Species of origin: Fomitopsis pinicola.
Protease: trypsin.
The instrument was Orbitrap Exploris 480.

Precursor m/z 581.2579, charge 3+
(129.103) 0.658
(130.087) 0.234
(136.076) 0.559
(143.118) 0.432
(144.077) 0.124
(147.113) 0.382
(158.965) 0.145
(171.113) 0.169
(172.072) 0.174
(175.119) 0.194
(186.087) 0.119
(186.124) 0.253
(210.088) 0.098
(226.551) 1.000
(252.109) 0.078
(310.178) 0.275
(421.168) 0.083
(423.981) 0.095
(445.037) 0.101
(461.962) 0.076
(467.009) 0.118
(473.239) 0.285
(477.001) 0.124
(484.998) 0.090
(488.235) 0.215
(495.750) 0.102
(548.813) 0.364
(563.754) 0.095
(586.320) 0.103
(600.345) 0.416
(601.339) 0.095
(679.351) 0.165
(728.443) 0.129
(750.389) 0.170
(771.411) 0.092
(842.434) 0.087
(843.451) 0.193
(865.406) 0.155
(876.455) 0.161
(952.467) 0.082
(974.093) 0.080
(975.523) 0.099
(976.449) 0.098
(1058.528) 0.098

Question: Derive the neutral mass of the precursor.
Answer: (m/z − 1.00728) × 3 = 1740.752 Da.

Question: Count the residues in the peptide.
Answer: Its length is 16 residues.

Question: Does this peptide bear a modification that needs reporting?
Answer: Yes. Modification entry: oxidation on M3.

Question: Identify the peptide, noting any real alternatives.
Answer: NGM[+15.9949]GGHNSEANALYYK (firm, 99%)

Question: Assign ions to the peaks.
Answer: y1-H2O 129.103; y1-NH3 130.087; imm Y 136.076; a2 144.077; y1 147.113; b2 172.072; internal GGH 252.109; y2 310.178; y3 473.239; y4 586.320; y6 771.411; y7 842.434; y9 1058.528

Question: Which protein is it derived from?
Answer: Alpha-L-rhamnosidase six-hairpin glycosidase domain-containing protein (FOMPIDRAFT_145400, S8DQD7, Fomitopsis schrenkii), residues 373 to 388.

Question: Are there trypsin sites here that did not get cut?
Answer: Zero missed sites.

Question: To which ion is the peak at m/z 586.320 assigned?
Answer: m/z 586.320 is assigned as y4, that is, the last 4 residues (LYYK), charge 1+.